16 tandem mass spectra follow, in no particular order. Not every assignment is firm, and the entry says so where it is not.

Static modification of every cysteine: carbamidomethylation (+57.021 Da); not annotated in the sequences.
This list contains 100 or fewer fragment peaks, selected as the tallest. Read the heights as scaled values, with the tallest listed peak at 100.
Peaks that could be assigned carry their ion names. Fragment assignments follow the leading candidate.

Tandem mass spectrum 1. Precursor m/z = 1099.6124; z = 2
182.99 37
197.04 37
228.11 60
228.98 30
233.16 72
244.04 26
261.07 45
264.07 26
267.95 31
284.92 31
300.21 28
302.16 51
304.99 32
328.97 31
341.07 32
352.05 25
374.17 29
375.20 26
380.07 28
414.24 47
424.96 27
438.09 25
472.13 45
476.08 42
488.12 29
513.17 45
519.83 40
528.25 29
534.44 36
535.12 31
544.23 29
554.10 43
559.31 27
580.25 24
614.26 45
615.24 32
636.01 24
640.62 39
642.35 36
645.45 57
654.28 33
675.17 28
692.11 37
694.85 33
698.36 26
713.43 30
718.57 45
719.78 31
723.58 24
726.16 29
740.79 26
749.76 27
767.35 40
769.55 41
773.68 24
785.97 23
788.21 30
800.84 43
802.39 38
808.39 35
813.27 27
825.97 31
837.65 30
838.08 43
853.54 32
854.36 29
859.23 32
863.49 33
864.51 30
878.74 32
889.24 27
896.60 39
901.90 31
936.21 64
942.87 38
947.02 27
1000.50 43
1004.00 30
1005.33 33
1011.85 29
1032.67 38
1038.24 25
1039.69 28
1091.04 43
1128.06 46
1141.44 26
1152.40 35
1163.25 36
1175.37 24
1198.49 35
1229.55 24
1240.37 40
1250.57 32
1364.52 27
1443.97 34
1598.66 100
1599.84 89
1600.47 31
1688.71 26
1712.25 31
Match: unknown
Measured neutral mass: 2197.210 Da

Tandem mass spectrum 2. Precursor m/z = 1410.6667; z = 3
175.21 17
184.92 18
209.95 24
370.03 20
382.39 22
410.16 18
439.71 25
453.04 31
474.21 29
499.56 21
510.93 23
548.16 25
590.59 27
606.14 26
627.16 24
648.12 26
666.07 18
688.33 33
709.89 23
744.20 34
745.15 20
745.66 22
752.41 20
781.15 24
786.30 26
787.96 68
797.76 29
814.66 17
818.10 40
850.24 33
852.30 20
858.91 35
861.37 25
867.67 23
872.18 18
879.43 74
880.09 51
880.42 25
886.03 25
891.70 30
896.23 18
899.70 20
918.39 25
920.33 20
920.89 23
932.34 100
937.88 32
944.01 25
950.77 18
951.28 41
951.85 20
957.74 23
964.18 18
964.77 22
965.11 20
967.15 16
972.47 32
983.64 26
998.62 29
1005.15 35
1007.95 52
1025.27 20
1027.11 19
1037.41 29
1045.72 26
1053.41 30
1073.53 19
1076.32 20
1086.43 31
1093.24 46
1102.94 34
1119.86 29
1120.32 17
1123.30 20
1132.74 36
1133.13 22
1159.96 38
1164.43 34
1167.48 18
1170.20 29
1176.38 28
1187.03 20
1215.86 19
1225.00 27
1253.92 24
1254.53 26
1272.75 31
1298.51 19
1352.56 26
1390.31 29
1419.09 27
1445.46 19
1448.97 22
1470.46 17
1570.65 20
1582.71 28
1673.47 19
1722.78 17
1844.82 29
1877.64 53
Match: unassigned
Measured neutral mass: 4228.978 Da

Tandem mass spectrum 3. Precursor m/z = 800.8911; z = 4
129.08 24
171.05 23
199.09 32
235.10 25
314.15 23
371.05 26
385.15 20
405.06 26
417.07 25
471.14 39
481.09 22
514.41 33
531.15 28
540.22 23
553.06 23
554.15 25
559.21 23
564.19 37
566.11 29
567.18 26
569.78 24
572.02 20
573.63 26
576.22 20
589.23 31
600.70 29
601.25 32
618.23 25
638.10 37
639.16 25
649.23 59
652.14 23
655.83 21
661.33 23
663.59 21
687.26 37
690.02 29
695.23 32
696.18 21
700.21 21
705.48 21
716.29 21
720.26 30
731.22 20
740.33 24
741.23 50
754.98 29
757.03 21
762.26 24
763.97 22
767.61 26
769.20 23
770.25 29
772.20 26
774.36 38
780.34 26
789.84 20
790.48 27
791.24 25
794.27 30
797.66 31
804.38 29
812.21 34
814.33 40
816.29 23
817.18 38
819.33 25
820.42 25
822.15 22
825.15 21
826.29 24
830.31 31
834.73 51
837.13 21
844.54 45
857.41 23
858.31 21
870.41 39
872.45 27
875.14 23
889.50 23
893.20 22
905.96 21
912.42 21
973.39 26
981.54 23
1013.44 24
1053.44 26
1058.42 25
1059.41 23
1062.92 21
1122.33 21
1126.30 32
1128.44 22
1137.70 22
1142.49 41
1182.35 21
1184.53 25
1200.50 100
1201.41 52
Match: unassigned
Measured neutral mass: 3199.535 Da

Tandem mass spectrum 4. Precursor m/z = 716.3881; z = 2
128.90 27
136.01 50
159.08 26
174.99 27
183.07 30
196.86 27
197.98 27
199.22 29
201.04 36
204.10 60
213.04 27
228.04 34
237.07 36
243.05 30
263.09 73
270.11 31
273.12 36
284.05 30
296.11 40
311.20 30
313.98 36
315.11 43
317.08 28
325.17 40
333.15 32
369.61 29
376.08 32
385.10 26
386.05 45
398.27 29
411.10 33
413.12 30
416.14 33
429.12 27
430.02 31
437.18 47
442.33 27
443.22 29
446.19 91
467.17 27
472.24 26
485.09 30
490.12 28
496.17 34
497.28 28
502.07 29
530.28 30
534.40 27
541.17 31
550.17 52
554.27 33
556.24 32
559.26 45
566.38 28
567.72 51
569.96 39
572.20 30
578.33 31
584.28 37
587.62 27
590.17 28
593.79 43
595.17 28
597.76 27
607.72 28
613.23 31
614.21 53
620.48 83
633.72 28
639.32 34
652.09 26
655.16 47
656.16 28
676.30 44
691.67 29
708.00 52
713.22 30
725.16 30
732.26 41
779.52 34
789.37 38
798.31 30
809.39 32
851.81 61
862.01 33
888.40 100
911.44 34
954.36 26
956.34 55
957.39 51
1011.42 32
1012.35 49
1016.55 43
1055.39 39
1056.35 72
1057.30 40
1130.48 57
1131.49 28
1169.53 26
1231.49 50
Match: unknown
Measured neutral mass: 1430.762 Da

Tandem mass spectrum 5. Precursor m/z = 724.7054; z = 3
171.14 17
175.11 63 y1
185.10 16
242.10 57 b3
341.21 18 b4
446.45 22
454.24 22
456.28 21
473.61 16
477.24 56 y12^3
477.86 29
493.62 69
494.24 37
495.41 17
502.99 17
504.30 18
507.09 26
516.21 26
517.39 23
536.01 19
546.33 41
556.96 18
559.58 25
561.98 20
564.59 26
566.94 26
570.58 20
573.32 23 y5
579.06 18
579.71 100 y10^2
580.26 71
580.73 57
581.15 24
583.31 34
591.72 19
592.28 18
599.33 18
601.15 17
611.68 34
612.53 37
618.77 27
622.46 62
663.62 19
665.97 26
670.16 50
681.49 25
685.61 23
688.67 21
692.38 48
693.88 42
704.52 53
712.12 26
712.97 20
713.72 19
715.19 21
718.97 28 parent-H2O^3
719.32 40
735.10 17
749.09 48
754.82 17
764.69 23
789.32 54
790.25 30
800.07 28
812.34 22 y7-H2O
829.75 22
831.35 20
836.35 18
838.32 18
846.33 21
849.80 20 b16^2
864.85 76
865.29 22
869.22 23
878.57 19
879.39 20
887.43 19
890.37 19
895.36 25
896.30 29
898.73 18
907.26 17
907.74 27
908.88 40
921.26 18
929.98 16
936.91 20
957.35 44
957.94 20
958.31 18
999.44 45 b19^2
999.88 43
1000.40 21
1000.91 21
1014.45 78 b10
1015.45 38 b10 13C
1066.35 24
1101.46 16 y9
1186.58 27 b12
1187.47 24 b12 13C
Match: GAIVSTVDRDGDRQEVLADR
Posterior probability: 90%
Error: +0.6 ppm
Cleavages seen: 9 of 19
Measured neutral mass: 2171.094 Da

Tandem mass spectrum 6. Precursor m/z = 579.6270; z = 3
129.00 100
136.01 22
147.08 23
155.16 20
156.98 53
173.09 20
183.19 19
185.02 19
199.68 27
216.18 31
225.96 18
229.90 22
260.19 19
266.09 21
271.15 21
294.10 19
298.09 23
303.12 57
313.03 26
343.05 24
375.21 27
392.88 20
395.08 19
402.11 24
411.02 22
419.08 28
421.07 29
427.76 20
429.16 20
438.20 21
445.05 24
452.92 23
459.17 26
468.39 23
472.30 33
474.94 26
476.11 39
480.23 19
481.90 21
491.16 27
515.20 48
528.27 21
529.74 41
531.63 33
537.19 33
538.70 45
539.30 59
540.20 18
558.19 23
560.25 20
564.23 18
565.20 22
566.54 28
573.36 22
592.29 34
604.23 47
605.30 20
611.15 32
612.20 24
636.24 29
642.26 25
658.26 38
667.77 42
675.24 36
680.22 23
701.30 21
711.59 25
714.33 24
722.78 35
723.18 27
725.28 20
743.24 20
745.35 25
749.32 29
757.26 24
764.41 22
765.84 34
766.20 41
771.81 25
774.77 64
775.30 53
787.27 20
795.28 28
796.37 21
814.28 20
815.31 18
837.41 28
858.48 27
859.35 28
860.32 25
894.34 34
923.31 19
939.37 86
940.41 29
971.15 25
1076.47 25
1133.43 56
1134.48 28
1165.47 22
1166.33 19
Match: unassigned
Measured neutral mass: 1735.859 Da

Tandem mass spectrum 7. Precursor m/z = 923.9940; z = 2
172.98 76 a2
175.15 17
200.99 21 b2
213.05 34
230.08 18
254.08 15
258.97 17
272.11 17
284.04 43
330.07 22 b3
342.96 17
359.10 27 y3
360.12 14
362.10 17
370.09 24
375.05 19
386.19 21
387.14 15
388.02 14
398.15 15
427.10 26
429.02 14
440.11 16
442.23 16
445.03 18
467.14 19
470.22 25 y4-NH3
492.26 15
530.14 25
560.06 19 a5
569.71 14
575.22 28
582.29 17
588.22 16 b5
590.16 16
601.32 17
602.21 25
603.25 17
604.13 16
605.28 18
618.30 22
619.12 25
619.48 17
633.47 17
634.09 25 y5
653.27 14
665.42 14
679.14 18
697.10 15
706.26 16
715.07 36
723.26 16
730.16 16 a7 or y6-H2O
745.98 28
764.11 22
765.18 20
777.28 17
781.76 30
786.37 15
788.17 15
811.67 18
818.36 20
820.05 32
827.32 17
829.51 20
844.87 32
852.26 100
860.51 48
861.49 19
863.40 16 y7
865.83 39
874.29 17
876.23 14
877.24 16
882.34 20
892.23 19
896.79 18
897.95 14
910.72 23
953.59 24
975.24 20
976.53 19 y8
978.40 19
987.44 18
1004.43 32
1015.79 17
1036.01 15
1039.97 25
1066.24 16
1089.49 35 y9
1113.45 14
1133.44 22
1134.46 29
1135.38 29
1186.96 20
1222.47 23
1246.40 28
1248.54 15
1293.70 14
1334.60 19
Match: TVEEEGILIDNFQLVK
Posterior probability: 65%
Measured neutral mass: 1845.973 Da

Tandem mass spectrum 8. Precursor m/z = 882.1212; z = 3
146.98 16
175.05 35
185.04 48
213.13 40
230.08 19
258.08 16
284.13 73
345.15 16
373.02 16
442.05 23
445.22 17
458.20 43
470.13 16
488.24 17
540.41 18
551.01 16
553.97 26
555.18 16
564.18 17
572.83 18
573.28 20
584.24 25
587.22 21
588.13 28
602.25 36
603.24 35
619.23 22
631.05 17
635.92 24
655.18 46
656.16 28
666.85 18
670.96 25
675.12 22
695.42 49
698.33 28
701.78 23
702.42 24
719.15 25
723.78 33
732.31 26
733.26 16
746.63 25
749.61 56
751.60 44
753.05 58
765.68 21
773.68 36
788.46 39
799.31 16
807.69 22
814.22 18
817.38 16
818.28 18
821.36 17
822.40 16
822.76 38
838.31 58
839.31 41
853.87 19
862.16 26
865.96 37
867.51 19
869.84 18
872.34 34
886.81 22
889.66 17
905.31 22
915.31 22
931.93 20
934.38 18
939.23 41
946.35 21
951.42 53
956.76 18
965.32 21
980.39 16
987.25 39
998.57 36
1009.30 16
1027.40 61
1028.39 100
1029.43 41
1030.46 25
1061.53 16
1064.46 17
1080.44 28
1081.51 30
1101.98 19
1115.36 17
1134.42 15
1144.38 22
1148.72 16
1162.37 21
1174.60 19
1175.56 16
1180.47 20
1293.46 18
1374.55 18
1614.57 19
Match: unknown
Measured neutral mass: 2643.342 Da

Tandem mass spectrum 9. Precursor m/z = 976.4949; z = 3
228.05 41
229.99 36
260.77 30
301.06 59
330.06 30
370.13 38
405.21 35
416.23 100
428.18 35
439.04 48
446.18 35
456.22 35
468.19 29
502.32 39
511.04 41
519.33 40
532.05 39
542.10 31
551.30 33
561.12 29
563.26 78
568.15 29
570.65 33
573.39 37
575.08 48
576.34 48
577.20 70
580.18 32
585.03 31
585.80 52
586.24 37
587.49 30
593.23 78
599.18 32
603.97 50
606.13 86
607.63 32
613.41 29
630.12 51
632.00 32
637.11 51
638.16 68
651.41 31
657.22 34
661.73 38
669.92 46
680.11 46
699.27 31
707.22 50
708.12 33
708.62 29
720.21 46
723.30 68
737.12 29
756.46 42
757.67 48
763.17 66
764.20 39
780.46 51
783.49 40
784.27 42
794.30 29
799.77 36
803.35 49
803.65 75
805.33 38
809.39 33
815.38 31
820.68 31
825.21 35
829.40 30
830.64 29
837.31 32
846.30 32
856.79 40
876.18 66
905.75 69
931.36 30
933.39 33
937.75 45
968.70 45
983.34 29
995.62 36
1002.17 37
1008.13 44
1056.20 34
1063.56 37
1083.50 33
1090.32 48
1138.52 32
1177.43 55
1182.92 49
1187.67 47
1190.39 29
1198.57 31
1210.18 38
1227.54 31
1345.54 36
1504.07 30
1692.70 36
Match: no peptide assigned
Measured neutral mass: 2926.463 Da

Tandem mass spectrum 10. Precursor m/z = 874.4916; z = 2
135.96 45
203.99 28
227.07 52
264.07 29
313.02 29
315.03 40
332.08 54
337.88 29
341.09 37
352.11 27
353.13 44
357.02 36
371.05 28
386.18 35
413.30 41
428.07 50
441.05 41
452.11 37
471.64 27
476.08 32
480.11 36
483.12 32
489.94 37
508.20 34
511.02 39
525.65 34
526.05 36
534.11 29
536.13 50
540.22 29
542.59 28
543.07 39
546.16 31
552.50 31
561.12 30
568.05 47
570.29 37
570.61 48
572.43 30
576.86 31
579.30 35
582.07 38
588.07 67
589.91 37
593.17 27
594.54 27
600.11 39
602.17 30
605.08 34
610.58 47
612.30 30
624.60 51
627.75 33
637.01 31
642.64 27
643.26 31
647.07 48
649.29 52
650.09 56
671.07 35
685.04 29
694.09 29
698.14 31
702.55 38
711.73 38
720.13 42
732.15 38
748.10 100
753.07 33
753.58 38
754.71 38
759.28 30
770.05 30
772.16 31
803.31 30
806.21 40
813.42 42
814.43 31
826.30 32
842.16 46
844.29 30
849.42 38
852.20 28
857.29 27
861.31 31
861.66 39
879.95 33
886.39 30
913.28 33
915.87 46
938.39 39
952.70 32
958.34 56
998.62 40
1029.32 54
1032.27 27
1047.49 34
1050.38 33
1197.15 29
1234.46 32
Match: none found
Measured neutral mass: 1746.969 Da

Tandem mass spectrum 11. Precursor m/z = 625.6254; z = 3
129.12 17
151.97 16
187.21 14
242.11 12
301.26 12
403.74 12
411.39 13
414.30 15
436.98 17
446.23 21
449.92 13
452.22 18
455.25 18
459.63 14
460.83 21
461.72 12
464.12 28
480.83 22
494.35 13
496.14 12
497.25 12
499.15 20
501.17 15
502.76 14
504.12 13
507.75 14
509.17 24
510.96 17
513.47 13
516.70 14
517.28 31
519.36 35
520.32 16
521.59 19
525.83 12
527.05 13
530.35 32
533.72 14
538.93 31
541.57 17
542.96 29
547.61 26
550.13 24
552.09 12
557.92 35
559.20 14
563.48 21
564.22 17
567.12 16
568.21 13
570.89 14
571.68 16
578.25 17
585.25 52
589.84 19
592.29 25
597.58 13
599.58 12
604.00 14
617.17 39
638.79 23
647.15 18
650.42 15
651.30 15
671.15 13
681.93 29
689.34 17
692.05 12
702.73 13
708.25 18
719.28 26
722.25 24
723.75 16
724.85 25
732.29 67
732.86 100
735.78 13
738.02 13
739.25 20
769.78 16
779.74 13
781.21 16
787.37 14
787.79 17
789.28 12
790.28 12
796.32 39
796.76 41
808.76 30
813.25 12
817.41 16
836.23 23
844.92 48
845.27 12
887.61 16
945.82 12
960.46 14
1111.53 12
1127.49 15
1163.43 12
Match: no peptide assigned
Measured neutral mass: 1873.854 Da

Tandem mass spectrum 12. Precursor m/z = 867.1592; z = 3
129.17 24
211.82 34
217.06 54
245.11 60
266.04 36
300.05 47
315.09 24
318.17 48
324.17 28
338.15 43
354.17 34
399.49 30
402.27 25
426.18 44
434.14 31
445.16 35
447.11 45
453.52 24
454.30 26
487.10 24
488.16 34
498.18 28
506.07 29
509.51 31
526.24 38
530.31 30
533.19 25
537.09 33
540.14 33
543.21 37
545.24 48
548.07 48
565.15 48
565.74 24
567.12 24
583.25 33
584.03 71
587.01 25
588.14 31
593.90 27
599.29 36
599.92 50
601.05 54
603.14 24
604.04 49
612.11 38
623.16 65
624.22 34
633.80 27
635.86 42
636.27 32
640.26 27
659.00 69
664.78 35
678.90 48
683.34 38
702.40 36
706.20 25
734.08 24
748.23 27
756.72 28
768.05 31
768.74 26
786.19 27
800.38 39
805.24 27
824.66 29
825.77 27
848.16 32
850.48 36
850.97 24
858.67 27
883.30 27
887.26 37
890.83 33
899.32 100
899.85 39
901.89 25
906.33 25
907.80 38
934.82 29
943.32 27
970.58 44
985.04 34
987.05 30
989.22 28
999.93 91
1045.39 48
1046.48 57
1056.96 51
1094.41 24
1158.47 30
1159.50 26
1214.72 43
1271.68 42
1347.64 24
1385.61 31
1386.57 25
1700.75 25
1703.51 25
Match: unidentified
Measured neutral mass: 2598.456 Da

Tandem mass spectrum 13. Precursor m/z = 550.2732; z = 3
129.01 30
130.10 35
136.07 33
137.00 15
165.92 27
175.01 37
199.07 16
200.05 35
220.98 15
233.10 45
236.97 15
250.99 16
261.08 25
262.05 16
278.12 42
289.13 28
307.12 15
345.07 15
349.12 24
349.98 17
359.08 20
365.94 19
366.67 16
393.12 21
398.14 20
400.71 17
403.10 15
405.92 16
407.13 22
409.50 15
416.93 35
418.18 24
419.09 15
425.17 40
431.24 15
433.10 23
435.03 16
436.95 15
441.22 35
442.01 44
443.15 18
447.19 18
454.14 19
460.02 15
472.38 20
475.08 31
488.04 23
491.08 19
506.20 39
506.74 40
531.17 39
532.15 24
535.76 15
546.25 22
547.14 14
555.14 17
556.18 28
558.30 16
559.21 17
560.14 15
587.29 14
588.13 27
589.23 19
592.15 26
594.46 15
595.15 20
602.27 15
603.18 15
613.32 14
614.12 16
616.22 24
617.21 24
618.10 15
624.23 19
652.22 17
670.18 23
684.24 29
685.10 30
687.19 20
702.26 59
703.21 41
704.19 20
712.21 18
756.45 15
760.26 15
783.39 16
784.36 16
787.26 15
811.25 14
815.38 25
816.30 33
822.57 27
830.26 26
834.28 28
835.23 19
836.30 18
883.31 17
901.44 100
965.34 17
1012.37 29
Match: not identified
Measured neutral mass: 1647.798 Da

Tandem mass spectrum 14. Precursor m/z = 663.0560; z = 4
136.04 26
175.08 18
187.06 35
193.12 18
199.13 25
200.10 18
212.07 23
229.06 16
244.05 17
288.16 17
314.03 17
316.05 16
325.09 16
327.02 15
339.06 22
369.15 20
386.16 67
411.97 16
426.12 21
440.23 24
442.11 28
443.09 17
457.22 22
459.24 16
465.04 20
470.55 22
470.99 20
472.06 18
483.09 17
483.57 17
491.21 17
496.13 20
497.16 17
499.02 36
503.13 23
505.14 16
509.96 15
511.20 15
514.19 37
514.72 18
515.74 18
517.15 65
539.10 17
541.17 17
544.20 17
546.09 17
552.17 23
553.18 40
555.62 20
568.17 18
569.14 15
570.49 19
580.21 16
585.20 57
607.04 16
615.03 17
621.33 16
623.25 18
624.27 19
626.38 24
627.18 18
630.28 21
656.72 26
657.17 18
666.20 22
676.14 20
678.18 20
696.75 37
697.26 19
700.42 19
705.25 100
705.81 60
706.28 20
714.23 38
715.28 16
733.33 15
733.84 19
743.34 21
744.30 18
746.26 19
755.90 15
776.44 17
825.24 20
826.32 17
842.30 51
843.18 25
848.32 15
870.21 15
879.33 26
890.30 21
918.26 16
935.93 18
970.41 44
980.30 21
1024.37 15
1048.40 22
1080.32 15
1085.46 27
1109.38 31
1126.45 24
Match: no confident match
Measured neutral mass: 2648.195 Da

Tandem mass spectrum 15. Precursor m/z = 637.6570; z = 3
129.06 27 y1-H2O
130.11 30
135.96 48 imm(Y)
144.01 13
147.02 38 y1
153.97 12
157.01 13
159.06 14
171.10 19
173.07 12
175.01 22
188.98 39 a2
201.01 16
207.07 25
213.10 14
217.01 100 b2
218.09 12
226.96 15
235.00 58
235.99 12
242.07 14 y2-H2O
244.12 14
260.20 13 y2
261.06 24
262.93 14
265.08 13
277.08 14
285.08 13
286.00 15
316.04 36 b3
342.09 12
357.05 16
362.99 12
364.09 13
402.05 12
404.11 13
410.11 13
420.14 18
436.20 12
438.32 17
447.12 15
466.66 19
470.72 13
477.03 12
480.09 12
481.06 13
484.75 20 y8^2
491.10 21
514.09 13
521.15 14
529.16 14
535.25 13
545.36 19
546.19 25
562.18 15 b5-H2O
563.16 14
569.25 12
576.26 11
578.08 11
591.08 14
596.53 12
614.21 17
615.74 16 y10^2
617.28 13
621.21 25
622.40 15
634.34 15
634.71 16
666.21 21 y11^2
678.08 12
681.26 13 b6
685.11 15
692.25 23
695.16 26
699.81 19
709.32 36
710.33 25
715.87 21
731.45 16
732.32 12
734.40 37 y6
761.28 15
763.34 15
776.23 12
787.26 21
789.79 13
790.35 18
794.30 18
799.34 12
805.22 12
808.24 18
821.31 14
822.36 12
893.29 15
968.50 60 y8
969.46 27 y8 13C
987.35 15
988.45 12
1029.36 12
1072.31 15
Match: SEVYTTM[+15.9949]DPHIFTLLK
Posterior probability: 98%
Error: -0.2 ppm
Cleavages seen: 8 of 15
Measured neutral mass: 1909.949 Da

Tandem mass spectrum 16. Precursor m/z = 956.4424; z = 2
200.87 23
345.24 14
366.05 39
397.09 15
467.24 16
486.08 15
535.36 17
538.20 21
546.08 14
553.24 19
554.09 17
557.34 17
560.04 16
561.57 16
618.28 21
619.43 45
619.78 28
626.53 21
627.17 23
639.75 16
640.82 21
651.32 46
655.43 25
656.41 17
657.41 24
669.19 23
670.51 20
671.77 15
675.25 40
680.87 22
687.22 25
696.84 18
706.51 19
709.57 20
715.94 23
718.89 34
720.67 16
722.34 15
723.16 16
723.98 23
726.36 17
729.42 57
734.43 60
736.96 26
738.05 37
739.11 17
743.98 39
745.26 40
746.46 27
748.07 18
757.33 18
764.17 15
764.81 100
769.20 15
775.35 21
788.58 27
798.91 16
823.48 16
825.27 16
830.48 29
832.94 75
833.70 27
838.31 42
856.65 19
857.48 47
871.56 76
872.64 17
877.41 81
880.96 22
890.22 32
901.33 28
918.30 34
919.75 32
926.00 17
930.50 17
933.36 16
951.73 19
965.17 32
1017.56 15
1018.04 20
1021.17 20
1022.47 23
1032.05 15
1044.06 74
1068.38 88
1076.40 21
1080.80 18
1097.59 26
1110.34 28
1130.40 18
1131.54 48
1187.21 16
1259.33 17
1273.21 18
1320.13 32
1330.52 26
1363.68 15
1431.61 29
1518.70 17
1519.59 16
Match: no reliable match
Measured neutral mass: 1910.870 Da

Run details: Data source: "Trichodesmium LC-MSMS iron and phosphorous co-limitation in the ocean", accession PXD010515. Sample source (organism): Trichodesmium erythraeum IMS101. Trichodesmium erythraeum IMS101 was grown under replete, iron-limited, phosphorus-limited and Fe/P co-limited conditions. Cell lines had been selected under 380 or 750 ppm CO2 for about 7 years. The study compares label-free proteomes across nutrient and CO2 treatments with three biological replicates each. Protease for the digest: trypsin. The instrument was Orbitrap Fusion. Low-resolution MS/MS; allow 0.5 m/z on fragment masses.